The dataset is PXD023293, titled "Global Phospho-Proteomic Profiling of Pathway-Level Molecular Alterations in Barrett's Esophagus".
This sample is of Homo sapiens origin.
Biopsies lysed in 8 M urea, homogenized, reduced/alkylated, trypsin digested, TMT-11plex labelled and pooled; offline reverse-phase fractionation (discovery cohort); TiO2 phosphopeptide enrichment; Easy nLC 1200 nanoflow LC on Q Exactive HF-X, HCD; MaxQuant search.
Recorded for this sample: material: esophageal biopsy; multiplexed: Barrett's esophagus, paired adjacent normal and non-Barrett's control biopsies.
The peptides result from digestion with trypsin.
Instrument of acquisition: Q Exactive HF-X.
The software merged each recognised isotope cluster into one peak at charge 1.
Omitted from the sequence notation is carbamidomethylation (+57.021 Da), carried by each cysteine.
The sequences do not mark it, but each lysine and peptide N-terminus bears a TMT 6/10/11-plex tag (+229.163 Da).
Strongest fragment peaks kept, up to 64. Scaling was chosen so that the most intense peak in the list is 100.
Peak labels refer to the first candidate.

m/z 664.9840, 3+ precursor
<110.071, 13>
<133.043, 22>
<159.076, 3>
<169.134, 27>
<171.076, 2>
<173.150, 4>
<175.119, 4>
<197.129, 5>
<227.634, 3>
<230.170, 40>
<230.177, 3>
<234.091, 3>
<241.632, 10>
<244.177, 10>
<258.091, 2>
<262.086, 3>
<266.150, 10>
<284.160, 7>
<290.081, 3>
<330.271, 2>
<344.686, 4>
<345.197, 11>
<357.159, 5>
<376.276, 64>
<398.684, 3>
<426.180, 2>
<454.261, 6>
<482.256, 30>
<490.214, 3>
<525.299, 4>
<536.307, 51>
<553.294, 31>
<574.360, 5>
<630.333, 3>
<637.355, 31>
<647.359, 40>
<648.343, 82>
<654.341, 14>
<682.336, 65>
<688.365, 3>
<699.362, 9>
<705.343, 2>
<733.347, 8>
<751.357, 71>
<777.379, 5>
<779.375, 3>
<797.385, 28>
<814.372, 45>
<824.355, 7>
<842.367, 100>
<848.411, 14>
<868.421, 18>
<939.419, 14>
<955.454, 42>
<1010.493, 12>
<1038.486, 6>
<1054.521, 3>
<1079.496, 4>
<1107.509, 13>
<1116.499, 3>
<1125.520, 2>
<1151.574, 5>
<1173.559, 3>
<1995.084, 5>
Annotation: 376.276 -> y(1), 536.307 -> y(2), 637.355 -> y(3), 797.385 -> y(4), 868.421 -> y(5), 955.454 -> y(6), 1054.521 -> y(7), 1151.574 -> y(8), 345.197 -> b(1), 482.256 -> b(2), 241.632 -> b(2)++, 553.294 -> b(3), 682.336 -> b(4), 842.367 -> b(5), 939.419 -> b(6), 1038.486 -> b(7), 1125.520 -> b(8), 779.375 -> y(4)-H2O, 824.355 -> b(5)-H2O, 1107.509 -> b(8)-H2O, 454.261 -> a(2), 525.299 -> a(3), 654.341 -> a(4), 814.372 -> a(5), 1010.493 -> a(7), 159.076 -> int SA, 169.134 -> int PV-CO, 197.129 -> int PV, 234.091 -> int CT-CO, 258.091 -> int CP, 262.086 -> int CT, 266.150 -> int PVS-H2O, 284.160 -> int PVS, 290.081 -> int EC, 357.159 -> int CPV, 110.071 -> Imm-H, 133.043 -> Imm-C(cam), 230.170 -> tag ion
Candidates, best first:
1. DHAECPVSACTCK | high
Share of listed intensity explained: 72%
Species: Homo sapiens
Order not shown by the fragments: none